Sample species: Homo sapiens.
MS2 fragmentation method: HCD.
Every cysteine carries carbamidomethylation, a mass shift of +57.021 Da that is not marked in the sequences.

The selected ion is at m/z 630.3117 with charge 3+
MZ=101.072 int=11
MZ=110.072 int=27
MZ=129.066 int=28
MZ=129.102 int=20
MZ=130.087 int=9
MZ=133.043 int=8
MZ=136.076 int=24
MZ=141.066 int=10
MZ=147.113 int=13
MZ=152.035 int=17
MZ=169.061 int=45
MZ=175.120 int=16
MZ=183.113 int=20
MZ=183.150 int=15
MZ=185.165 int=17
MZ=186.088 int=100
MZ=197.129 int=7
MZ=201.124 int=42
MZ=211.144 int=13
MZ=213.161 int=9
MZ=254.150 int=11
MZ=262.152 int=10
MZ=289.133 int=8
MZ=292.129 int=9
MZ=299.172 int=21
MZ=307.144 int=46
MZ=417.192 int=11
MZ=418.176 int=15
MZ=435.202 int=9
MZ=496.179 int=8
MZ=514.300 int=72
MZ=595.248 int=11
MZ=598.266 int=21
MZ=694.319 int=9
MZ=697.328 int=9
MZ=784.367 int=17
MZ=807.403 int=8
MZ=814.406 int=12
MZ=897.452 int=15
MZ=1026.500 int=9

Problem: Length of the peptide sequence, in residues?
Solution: Its length is 16 residues.

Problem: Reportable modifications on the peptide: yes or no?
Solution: None to report.

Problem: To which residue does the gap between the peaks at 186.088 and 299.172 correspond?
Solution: That is a gap of 113.084, so it matches leucine or isoleucine (L/I) (residue mass 113.084).

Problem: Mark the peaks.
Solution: y1 (147.113), y2 (307.144), y3 (435.202), y4 (598.266), y5 (697.328), y6 (784.367), y7 (897.452), y8 (1026.500), b2 (186.088), b3 (299.172), y1-H2O (129.102), y1-NH3 (130.087), y2-H2O (289.133), y3-H2O (417.192), y3-NH3 (418.176), b2-NH3 (169.061), int(IS-H2O) (183.113), int(LV-CO) (185.165), int(IS) (201.124), int(LV) (213.161), int(YQ) (292.129), int(DNHE) (496.179), imm Q (101.072), imm H (110.072), imm C(cam) (133.043), imm Y (136.076)

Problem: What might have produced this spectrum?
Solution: GQLVVDNHEISVYQCK [near certain, 99%]

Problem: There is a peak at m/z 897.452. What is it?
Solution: m/z 897.452 represents y7, namely the last 7 residues (ISVYQCK), charge 1+.